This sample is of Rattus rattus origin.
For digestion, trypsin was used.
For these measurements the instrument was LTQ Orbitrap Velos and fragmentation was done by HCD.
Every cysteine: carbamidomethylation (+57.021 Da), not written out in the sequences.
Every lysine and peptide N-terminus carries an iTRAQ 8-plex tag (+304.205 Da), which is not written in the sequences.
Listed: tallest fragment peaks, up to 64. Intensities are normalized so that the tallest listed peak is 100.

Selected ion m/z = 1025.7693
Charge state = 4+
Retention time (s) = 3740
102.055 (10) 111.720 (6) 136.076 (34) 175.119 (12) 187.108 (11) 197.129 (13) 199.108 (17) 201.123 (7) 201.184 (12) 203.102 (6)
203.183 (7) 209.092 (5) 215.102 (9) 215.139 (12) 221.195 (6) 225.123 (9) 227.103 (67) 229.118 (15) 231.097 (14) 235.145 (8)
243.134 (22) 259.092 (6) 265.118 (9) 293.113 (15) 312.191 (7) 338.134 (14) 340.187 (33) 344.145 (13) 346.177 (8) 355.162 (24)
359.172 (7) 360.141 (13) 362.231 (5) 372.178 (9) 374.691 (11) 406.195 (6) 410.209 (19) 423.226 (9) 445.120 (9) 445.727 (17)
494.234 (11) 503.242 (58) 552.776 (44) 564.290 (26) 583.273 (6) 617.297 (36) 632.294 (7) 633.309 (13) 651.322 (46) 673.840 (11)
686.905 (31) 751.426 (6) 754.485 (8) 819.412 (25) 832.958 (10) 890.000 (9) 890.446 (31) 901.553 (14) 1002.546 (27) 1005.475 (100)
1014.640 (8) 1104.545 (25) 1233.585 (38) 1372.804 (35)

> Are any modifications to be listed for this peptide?
No modification to report.

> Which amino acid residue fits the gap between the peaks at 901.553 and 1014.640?
A gap of 113.087 fits leucine or isoleucine (L/I), residue mass 113.084.

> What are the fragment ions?
175.119 is y1 +R; 754.485 is y3 +FK; 901.553 is y4 +F; 1014.640 is y5 +I; 1372.804 is y8 +PNF; 686.905 is y8++; 751.426 is y9++ +E; 832.958 is y10++ +Y; 1002.546 is y13++ +PEI; 362.231 is b1 +G; 564.290 is b3 +SD; 651.322 is b4 +S; 819.412 is b6 +PA; 890.446 is b7 +A; 1005.475 is b8 +D; 1104.545 is b9 +V; 1233.585 is b10 +E; 633.309 is b4-H2O; 187.108 is int. DV-CO; 199.108 is int. EP-CO; 201.123 is int. VT; 203.102 is int. TE-CO; 209.092 is int. EP-H2O; 215.102 is int. DV; 215.139 is int. EI-CO; 225.123 is int. EI-H2O; 227.103 is int. EP; 229.118 is int. VE; 231.097 is int. TE; 243.134 is int. EI; 259.092 is int. EE; 265.118 is int. EY-CO; 293.113 is int. EY; 340.187 is int. PEI; 344.145 is int. DVE; 355.162 is int. PAAD; 359.172 is int. PNF; 360.141 is int. TEE; 372.178 is int. EIE; 406.195 is int. IEY; 503.242 is int. PEIY; 583.273 is int. PAADVE; 632.294 is int. PEIYE; 102.055 is imm(E); 136.076 is imm(Y)

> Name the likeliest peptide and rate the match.
GSDSPAADVEIEYVTEEPEIYEPNFIFFKR (99%)

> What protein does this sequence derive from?
Splicing factor 3b, subunit 2 (Predicted), isoform CRA_a (Sf3b2, A6HZ38, Rattus norvegicus), residues 342 to 371.

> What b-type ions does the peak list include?
b1, b3, b4, b6, b7, b8, b9 and b10.